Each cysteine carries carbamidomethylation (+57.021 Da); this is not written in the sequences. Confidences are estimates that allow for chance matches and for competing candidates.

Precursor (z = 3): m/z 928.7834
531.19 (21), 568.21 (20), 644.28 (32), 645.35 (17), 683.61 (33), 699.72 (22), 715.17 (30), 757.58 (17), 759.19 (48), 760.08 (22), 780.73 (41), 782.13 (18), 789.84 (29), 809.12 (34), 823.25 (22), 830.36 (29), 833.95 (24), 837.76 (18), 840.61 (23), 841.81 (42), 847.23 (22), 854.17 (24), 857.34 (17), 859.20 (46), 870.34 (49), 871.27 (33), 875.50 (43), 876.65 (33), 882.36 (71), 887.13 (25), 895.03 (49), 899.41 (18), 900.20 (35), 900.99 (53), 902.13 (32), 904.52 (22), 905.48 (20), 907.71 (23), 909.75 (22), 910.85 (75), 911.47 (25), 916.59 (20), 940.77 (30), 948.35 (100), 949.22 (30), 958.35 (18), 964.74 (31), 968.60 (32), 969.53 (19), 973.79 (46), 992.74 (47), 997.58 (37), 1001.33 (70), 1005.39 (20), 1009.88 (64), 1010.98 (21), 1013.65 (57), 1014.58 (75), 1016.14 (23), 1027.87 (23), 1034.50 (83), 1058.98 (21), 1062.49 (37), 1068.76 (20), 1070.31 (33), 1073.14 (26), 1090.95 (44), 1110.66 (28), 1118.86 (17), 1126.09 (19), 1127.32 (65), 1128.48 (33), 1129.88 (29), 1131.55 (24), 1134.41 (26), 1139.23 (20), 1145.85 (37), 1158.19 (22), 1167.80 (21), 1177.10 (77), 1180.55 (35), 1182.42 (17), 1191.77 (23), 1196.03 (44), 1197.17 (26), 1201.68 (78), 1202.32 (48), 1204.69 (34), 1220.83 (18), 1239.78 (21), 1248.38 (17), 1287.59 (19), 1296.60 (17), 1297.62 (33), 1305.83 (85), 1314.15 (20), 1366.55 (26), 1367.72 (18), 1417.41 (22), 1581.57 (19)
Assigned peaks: {"y4": 531.19, "y5 +L": 644.28, "y7 +IL": 870.34, "y13": 1366.55, "y13^2": 683.61, "b9": 1001.33, "b13": 1417.41, "b17^2": 857.34, "b18^2 +T": 907.71, "b23^2": 1191.77, "b24^2 +N": 1248.38, "b23-H2O^2": 1182.42, "b14^2 or y6": 757.58, "b20^2 or y19^2": 1013.65, "b21^2 or y9": 1070.31, "y10 or b22^2": 1127.32, "y5+i": 645.35, "y7+i": 871.27, "y13+i": 1367.72}
Candidate: DCVGPEVEN(deam)ACANPAAGTVILLENLR at M+1
How sure: 65%
Alternative assignments: DCVGPEVENACAN(deam)PAAGTVILLENLR at M+1 (prob. 5%)
Neutral mass: 2783.328 Da (M+1 peak)

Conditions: Digestion of the proteins employed trypsin. The fragments were produced by CID. MS2 resolution: low (0.5 m/z tolerance).